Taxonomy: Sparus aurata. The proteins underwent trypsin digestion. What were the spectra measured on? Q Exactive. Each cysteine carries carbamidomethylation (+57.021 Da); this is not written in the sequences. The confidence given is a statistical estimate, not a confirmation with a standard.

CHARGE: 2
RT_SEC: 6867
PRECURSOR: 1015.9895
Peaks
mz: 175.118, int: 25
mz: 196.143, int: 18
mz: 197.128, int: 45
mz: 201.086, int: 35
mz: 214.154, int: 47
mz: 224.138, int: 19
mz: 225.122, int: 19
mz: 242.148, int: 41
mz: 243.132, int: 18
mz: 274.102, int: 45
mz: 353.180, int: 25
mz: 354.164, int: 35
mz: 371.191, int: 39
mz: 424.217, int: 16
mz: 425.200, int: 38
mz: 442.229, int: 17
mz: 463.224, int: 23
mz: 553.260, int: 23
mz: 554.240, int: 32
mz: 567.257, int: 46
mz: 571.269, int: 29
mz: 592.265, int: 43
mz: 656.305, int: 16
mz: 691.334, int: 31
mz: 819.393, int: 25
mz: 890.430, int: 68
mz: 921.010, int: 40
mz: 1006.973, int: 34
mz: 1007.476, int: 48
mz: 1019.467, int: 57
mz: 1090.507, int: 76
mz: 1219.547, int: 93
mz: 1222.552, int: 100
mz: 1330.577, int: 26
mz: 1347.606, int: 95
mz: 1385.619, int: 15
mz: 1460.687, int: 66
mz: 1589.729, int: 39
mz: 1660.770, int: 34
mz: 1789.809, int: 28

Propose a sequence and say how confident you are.
QLEAELQEAEAQVENSSR [99%]

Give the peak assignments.
175.118,y1
201.086,int. EA
214.154,a2
224.138,b2-H2O
225.122,b2-NH3
242.148,b2
243.132,int. LE
353.180,b3-H2O
354.164,b3-NH3
371.191,b3
424.217,b4-H2O
425.200,b4-NH3
442.229,b4
463.224,y4
553.260,b5-H2O
554.240,b5-NH3
571.269,b5
592.265,y5
691.334,y6
819.393,y7
890.430,y8
1006.973,precursor-H2O²⁺
1007.476,precursor-H2O²⁺ isotope
1019.467,y9
1090.507,y10
1219.547,y11
1330.577,y12-NH3
1347.606,y12
1460.687,y13
1589.729,y14
1660.770,y15
1789.809,y16